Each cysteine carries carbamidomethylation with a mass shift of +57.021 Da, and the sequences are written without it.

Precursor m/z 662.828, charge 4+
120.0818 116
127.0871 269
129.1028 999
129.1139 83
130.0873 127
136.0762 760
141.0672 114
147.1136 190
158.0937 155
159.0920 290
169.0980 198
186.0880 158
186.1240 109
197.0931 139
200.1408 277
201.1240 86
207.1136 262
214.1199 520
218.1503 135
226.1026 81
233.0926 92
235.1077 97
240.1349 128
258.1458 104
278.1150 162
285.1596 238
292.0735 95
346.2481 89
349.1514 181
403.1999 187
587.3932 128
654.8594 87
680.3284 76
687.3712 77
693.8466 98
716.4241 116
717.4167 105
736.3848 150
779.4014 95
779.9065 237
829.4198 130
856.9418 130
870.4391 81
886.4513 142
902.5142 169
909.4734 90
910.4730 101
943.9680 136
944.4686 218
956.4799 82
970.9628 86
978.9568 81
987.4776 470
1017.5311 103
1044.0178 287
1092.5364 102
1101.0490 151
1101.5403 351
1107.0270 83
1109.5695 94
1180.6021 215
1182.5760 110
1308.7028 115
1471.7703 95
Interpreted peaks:
147.1136: y1 +K
218.1503: y2 +A
346.2481: y3 +K
587.3932: y5 +QL
716.4241: y6 +E
902.5142: y7 +W
1017.5311: y8 +D
1180.6021: y9 +Y
1308.7028: y10 +K
654.8594: y10(2+)
1471.7703: y11 +Y
736.3848: y11(2+)
829.4198: y12(2+) +W
886.4513: y13(2+) +N
943.9680: y14(2+) +D
987.4776: y15(2+) +S
1044.0178: y16(2+) +L
1101.0490: y17(2+) +N
1182.5760: y18(2+) +Y
214.1199: b2 +VN
285.1596: b3 +A
129.1028: y1-18
130.0873: y1-17
200.1408: y2-18
201.1240: y2-17
978.9568: y15-17(2+)
1092.5364: y17-17(2+)
197.0931: b2-17
186.1240: a2
158.0937: int NA-28
186.0880: int NA
207.1136: int AY-28
235.1077: int AY
278.1150: int YN
349.1514: int NAY
136.0762: imm(Y)
159.0920: imm(W)
944.4686: y14(2+) isotope
Sequence: VNAYNLSDNWYKYDWEQLKAK
Conf.: 99%
Molecular formula: C123H174N30O36 | Theoretical neutral mass: 2647.2707 Da | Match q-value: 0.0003 | Protein match: Nebulin isoform X1 (NEB, A0ABM5F1Q5) | Protein positions: 794-814 | Protein's organism: Pogona vitticeps

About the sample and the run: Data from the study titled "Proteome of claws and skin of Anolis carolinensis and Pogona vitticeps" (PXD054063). The study's record names Anolis carolinensis and Pogona vitticeps. The study tests whether genes linked to claws (hair keratin homologs and epidermal differentiation complex genes EDYM1 and EDCCs) are expressed as proteins in lizard claws. Claws or claw-bearing toes and skin of the green anole and bearded dragon were compared by shotgun proteomics. Recorded for this sample: material: back skin. The proteins underwent trypsin digestion. Mass spectrometer: Orbitrap Exploris 480. Fragmentation method: HCD.